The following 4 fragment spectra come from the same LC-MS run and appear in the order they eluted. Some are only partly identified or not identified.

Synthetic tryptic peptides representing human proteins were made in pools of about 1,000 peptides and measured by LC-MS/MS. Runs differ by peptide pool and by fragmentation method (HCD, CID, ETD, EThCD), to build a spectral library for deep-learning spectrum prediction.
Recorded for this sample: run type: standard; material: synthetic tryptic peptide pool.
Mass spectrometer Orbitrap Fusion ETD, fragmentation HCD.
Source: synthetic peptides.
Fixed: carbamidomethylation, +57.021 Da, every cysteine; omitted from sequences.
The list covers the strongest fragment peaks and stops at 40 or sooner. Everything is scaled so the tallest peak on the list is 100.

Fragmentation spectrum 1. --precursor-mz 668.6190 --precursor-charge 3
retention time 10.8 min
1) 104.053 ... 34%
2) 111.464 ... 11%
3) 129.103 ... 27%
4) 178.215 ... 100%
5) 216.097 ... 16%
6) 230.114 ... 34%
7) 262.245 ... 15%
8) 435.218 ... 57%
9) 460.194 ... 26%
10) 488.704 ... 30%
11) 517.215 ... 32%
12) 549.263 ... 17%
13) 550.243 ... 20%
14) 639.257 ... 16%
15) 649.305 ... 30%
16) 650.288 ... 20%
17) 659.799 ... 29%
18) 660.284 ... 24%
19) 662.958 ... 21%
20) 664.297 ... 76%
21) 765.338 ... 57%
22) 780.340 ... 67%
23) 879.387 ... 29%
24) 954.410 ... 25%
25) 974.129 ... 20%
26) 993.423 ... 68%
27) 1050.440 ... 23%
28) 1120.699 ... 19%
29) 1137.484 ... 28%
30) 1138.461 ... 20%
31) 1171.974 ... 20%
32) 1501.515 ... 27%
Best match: KMSGGSTMSSGGGNTNN(+0.98)SNSK
Conf.: 0.60
Lower-ranked matches: KMSGGSTMSSGGGNTN(+0.98)NSNSK (0.30)
The site of the modification is ambiguous.
Annotated peaks under the best match: 664.297 (y6), 993.423 (y10), 780.340 (b8), 435.218 (y4), 765.338 (y7), 104.053 (imm. M), 517.215 (y11-NH3++), 649.305 (b7), 488.704 (y10-NH3++), 879.387 (y8), 1137.484 (y12), 129.103 (y1-H2O), 460.194 (y9-NH3++), 954.410 (b10), 1050.440 (y11), 662.958 (precursor-NH3+++), 550.243 (y5), 216.097 (NT internal)

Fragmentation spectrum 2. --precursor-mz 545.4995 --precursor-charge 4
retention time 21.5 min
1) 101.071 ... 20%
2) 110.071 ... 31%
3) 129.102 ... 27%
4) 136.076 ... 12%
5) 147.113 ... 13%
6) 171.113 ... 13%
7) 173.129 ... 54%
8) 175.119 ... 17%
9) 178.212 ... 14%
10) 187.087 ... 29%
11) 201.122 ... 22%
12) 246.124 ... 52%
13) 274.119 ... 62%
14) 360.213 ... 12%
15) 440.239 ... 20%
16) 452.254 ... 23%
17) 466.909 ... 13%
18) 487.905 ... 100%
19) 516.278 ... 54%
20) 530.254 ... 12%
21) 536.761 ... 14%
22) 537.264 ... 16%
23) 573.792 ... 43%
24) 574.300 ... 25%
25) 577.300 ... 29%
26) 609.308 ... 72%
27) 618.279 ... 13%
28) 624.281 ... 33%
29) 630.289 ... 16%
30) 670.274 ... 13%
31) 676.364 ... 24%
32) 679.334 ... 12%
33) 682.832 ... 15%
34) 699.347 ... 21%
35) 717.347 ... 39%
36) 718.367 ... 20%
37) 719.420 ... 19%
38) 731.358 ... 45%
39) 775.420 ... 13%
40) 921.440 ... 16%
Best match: SWQGDGSPM(+15.99)AN(+0.98)GAGAVVHHQR
Conf.: 0.90
Modifications: oxidation on M9 and deamidation on N11
Bonds covered: 12 of 20
Annotated peaks: 487.905 (y14+++), 609.308 (y12++), 274.119 (b2), 516.278 (y10++), 246.124 (a2), 731.358 (y14++), 573.792 (y11++), 110.071 (imm. H), 577.300 (y4), 574.300 (y11++ 13C), 676.364 (y5), 452.254 (y8++), 699.347 (y14-CH4SO++), 440.239 (y3), 101.071 (imm. Q), 175.119 (y1), 682.832 (y13++), 171.113 (AV internal), 775.420 (y6)

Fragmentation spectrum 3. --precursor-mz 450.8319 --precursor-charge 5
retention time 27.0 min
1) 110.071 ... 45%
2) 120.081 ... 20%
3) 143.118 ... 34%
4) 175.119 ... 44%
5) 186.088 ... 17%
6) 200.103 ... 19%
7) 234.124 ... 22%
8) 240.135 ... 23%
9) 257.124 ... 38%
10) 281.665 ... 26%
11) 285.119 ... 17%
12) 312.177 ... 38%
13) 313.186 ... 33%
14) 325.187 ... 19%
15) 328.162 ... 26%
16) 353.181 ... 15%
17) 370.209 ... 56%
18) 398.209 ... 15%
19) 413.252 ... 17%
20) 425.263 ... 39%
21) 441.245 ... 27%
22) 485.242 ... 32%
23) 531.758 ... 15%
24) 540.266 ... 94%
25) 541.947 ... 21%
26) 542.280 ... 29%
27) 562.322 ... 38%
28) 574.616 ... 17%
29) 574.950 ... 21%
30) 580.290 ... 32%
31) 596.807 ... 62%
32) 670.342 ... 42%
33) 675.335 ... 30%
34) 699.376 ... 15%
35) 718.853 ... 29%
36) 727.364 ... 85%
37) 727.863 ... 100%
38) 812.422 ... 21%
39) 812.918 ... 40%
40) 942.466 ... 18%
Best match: IAQGAAN(+0.98)GINFLHENHHIHR
Conf.: 0.80
Lower-ranked matches: IAQGAANGIN(+0.98)FLHENHHIHR (0.15)
The site of the modification is ambiguous.
Annotated peaks under the best match: 727.863 (y11++ 13C), 540.266 (y8++), 727.364 (y11++), 596.807 (y9++), 370.209 (b4), 110.071 (imm. H), 175.119 (y1), 670.342 (y10++), 812.918 (y13++ 13C), 425.263 (y3), 312.177 (y2), 562.322 (y4), 257.124 (AQG internal), 313.186 (b3), 485.242 (y11+++), 580.290 (y14+++), 542.280 (y13+++ 13C), 718.853 (y11-NH3++), 441.245 (b5), 328.162 (AQGA internal), 281.665 (y4++), 541.947 (y13+++), 812.422 (y13++), 120.081 (imm. F), 200.103 (AQ internal), 942.466 (y7), 186.088 (QG internal), 413.252 (a5), 531.758 (y8-NH3++), 699.376 (y5), 398.209 (y9+++), 353.181 (b4-NH3)

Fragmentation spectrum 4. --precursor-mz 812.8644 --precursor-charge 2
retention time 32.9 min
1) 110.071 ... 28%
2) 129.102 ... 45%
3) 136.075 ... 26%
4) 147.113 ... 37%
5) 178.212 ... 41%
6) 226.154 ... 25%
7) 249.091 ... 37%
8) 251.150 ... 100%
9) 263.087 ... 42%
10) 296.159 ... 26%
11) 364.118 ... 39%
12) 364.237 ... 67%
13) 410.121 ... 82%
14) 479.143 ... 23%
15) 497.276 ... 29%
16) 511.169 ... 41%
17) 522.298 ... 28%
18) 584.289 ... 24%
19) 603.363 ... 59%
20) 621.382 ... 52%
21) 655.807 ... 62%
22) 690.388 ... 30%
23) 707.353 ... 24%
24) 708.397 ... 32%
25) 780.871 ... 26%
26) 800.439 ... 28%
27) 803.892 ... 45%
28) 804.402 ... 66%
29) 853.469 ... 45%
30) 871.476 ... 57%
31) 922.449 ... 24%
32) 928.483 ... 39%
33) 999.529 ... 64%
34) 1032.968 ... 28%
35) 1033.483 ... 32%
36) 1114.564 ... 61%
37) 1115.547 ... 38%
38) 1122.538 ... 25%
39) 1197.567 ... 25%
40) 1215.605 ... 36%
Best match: LHLGTVSYGADTM(+15.99)DE
Conf.: 0.99
Modifications: oxidation on M13
Bonds covered: 11 of 14
Annotated peaks: 251.150 (b2), 410.121 (y3), 364.237 (b3), 999.529 (b10), 1114.564 (b11), 603.363 (b6-H2O), 871.476 (b8), 621.382 (b6), 853.469 (b8-H2O), 263.087 (y2), 511.169 (y4), 364.118 (DTM(+15.99) internal), 928.483 (b9), 249.091 (TM(+15.99) internal), 1215.605 (b12), 708.397 (b7), 690.388 (b7-H2O), 110.071 (imm. H), 522.298 (b5), 136.075 (imm. Y), 780.871 (precursor-CH4SO++), 1197.567 (b12-H2O), 479.143 (DTM(+15.99)D internal)